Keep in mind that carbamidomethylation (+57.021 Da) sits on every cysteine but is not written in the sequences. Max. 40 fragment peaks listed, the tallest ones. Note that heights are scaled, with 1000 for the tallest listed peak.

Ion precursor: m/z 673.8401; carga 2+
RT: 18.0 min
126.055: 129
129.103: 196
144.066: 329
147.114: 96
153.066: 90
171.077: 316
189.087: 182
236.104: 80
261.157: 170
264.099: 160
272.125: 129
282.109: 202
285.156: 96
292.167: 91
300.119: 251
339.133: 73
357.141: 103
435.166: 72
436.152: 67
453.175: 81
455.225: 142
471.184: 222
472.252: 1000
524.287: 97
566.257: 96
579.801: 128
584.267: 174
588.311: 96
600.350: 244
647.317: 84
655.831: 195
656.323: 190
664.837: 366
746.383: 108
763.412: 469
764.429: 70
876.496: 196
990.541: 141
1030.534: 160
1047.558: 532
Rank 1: [Acetyl]-EQGNIYKPNNK 99%
Modifications: acetylation on the N-terminus | Formula: C58H91N17O20 | Backbone bonds with an ion: 9 of 10 | Protein: Caveolin-1 (CAV1, Q03135) | Protein's organism: Homo sapiens | Order not fixed by the main ion series: P8-N9
Explained peaks: y1-H2O 129.103 | a1 144.066 | y1 147.114 | y2 261.157 | a2 272.125 | b2-H2O 282.109 | GNI internal 285.156 | y5-NH3^2 292.167 | b2 300.119 | b3-H2O 339.133 | b3 357.141 | b4-H2O 453.175 | y4-NH3 455.225 | b4 471.184 | y4 472.252 | y9^2 524.287 | b5-H2O 566.257 | y10-NH3^2 579.801 | b5 584.267 | y10^2 588.311 | y5 600.350 | parent-H2O^2 664.837 | y6-NH3 746.383 | y6 763.412 | y7 876.496 | y8 990.541 | y9-NH3 1030.534 | y9 1047.558

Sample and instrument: The sample was prepared from Homo sapiens. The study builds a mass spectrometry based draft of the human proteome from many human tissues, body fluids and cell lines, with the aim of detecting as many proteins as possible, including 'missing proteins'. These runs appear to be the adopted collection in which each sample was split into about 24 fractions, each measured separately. The peptides result from digestion with trypsin. Spectra were acquired by HCD fragmentation.